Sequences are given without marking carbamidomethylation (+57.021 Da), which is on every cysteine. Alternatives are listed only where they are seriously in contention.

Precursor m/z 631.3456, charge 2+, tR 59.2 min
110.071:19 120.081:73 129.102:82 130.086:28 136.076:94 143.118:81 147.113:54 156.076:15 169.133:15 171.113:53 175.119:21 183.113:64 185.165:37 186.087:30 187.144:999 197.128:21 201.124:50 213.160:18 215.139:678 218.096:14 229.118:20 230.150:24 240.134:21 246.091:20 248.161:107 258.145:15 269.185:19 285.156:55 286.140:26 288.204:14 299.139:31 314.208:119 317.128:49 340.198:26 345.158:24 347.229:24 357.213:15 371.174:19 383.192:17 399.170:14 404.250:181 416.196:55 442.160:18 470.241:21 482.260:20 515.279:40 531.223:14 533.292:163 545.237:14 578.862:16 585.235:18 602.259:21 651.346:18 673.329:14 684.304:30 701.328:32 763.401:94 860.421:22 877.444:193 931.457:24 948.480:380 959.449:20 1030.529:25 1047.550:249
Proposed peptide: TLVANMVEGVTK (near certain, 99%)
Precursor mass error: +1.5 ppm | Share of listed intensity explained: 87% | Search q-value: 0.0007 | Observed mass: 1260.677 Da
Matched peaks: 129.102 (y1-18) | 130.086 (y1-17) | 143.118 (int(VA-28)) | 147.113 (y1) | 171.113 (int(VA)) | 183.113 (int(VT-18)) | 185.165 (int(LV-28)) | 186.087 (int(AN)) | 187.144 (a2) | 197.128 (b2-18) | 201.124 (int(VT)) | 213.160 (int(LV)) | 215.139 (b2) | 218.096 (int(NM-28)) | 229.118 (int(VE)) | 230.150 (y2-18) | 240.134 (int(GVT-18)) | 246.091 (int(NM)) | 248.161 (y2) | 258.145 (int(GVT)) | 285.156 (int(VAN)) | 286.140 (int(VEG)) | 314.208 (b3) | 317.128 (int(ANM)) | 345.158 (int(NMV)) | 347.229 (y3) | 404.250 (y4) | 416.196 (int(VANM)) | 482.260 (b5-17) | 515.279 (y5-18) | 533.292 (y5) | 763.401 (y7) | 860.421 (y8-17) | 877.444 (y8) | 931.457 (y9-17) | 948.480 (y9) | 1030.529 (y10-17) | 1047.550 (y10)

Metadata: Proteins were digested with trypsin. Instrument and fragmentation method: Orbitrap Exploris 480, HCD.